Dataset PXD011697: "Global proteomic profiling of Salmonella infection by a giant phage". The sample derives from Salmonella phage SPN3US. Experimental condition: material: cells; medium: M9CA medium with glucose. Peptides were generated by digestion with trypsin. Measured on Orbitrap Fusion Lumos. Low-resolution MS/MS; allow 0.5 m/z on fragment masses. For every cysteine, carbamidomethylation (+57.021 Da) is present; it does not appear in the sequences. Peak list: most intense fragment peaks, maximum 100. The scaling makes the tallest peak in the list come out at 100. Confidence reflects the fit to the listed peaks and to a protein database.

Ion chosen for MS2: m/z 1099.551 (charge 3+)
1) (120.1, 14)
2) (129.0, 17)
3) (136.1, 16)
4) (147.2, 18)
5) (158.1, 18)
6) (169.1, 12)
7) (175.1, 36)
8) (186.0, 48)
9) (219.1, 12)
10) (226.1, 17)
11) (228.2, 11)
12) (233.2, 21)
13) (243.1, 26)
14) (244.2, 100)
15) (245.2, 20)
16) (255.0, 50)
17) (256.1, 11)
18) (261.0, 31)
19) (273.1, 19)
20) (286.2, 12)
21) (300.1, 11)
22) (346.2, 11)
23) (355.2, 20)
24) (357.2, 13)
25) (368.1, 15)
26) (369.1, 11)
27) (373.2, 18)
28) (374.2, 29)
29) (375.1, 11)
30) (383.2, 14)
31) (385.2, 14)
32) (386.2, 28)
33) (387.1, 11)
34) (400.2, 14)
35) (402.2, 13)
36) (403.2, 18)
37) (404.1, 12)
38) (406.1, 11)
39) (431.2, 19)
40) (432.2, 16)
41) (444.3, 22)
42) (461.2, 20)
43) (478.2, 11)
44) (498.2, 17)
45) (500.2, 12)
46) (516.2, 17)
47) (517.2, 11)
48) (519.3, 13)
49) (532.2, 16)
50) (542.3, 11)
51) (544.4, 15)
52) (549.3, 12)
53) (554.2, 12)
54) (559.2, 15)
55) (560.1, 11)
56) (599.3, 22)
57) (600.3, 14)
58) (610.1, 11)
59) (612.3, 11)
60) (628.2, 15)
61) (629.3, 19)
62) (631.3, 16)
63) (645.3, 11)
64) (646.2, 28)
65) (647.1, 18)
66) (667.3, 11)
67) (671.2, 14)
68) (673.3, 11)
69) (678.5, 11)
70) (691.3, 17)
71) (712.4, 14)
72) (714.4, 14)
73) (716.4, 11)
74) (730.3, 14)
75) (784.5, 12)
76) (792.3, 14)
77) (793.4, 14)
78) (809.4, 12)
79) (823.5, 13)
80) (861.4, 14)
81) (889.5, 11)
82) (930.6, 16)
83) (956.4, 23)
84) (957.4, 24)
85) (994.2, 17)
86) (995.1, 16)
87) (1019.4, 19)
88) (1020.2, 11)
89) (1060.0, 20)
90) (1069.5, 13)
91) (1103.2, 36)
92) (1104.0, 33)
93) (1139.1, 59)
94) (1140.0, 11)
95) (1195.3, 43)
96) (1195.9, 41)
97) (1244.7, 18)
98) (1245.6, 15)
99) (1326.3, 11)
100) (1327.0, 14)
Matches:
1) NASMLEYVIASMQNVQALRPFLEQCIDR	very strong
Mods: only the fixed ones | Calculated monoisotopic mass: 3295.6152 Da | Intensity explained: 26% | Cleavages seen: 11 of 27 | Organism: Salmonella phage | Neutral mass: 3295.631 Da | Order taken from the database: N1-A2, M4-E6, I9-A10, S11-M12, Q13-V15, Q16-E23, Q24-C25, I26-D27
Ion assignments:
175.1  y1
403.2  y3
691.3  y5
823.5  y13(2+)
994.2  y16(2+)
1103.2  y18(2+)
1195.3  y20(2+)
1244.7  y21(2+)
1326.3  y22(2+)
186.0  b2
273.1  b3
646.2  b6
809.4  b7
385.2  y3-H2O
255.0  b3-H2O
500.2  b5-NH3
792.3  b7-NH3
158.1  a2 or y1-NH3
386.2  b4-H2O or y3-NH3
120.1  F immonium
136.1  Y immonium